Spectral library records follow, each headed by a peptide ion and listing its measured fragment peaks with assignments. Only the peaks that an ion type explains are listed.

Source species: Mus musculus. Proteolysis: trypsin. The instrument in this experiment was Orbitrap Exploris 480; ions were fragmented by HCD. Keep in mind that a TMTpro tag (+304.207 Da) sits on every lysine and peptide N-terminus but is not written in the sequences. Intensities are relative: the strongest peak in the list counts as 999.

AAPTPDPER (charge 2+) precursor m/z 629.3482
175.121 387 y1
199.110 43 PT internal
213.089 35 PD internal
287.137 23 y2-17
305.217 49 whole tag
376.254 94 b1
383.206 39 y3-18
384.191 117 y3-17
401.218 999 y3
419.297 27 a2
447.293 154 b2
645.394 81 b4
811.404 51 y7
857.476 178 b6
Confidence in the match: 95%

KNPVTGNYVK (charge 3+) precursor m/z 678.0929
305.217 293 whole tag
369.265 162 b1(2+)
426.287 540 b2(2+)
451.324 999 y1
474.814 152 b3(2+)
524.349 438 b4(2+)
550.394 448 y2
660.406 261 b7(2+)
660.908 357 b7(2+)+i
713.459 249 y3
737.523 153 b1
741.939 129 b8(2+)
851.568 287 b2
884.524 280 y5
985.574 460 y6
1181.695 267 y8
1182.698 350 y8+i
1295.739 118 y9
1296.742 165 y9+i
Confidence in the match: 99%

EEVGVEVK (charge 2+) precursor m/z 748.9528
305.217 335 whole tag
434.261 740 b1
451.324 999 y1
535.310 204 a2
550.393 577 y2
563.305 944 b2
634.379 283 a3
662.374 639 b3
679.438 684 y3
719.397 663 b4
778.507 198 y4
790.470 212 a5
818.466 689 b5
835.529 717 y5
934.598 310 y6
947.509 933 b6
1046.579 512 b7
1063.642 253 y7
Confidence in the match: 99%

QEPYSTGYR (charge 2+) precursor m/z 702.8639
136.077 262 immonium Y
158.094 147 y1-17
175.120 396 y1
305.217 74 whole tag
321.158 60 y2-17
330.147 76 PYS-18 internal
348.159 91 PYS internal
378.181 97 y3-17
395.207 103 y3
405.282 74 a1
433.277 323 b1
496.256 96 y4
534.325 109 a2
562.321 488 b2
566.262 71 y5-17
583.288 81 y5
822.440 139 b4
826.381 147 y7-17
843.407 999 y7
909.473 60 b5
972.450 195 y8
Confidence in the match: 99%